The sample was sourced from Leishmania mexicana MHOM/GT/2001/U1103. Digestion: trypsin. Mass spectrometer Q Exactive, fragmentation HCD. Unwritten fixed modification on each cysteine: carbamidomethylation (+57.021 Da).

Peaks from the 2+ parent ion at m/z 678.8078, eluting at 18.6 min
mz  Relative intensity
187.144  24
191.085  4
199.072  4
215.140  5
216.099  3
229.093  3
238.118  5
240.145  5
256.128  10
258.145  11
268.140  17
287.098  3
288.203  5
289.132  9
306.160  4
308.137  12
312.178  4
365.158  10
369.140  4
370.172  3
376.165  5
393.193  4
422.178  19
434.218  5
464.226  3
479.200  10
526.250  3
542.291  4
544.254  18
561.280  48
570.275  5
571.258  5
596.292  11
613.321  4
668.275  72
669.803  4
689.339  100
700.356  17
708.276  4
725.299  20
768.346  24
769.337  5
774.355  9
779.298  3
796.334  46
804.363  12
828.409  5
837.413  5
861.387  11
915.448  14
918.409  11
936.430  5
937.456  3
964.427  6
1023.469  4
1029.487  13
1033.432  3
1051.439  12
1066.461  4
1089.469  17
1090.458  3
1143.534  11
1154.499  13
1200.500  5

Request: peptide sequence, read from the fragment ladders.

Precursor: m/z 678.8078; charge: 2+; neutral mass: 1355.601 Da.

Start at 19.018 (water plus a proton) and follow the y series from the C-terminus:
y2 306.160: +287.142 = a gap (could be M + R, or T + W, in either order)
y3 393.193: +87.033 = S
y4 464.226: +71.033 = A
y5 561.280: +97.054 = P
y(n) 689.339: +128.059 = a gap (could be Q, or A + G, in either order)
y(n) 804.363: +115.024 = D
y(n) 861.387: +57.024 = G
y(n) 918.409: +57.022 = G
y(n) 1089.469: +171.060 = a gap (could be G + N, in either order)
What remains between the final y ion and the whole peptide (MH+)? 267.14 = an unassigned stretch

b series, read from the N-terminus, starting from a proton (1.007):
b(n) 268.140: +267.133 = an unassigned stretch
b(n) 668.275: +400.135 = an unassigned stretch
b(n) 725.299: +57.024 = G
b(n) 796.334: +71.035 = A
b(n) 964.427: +168.093 = a gap (could be A + P, in either order)
b(n) 1051.439: +87.012 = S
Subtracting water and the last b ion from MH+: 287.16 = a gap (could be M + R, in either order)

Combined: [gap 267.133][gap 171.060]GGDGAPAS[gap 287.142]. These steps give only the mass of each gap.

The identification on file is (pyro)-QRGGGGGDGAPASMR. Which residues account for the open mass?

(pyro)-QR accounts for the 267.133 gap (calc. 267.133).
GGG accounts for the 171.060 gap (calc. 171.064).
MR accounts for the 287.142 gap (calc. 287.142).
Total: 1355.600 Da calculated, 1355.601 Da from the precursor.

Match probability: 99%
Fragment matches:
306.160,y2
393.193,y3
464.226,y4
561.280,y5
689.339,y7
804.363,y8
861.387,y9
918.409,y10
1089.469,y13
268.140,b2
668.275,b8
725.299,b9
796.334,b10
964.427,b12
1051.439,b13
289.132,y2-NH3
376.165,y3-NH3
544.254,y5-NH3
308.137,b3-NH3
365.158,b4-NH3
422.178,b5-NH3
479.200,b6-NH3
708.276,b9-NH3
779.298,b10-NH3
1033.432,b13-H2O
240.145,a2
936.430,a12
669.803,prec-H2O²⁺
229.093,GGGG internal
238.118,PAS-H2O internal
256.128,PAS internal
287.098,GGGD internal
Further peaks fit a co-eluting peptide: TLNNSQSAMVHR/2 at m/z 679.34, with b2 215.140, y2 312.178, y5 613.321, y6 700.356, y7 828.409, y8 915.448, y9 1029.487, y10 1143.534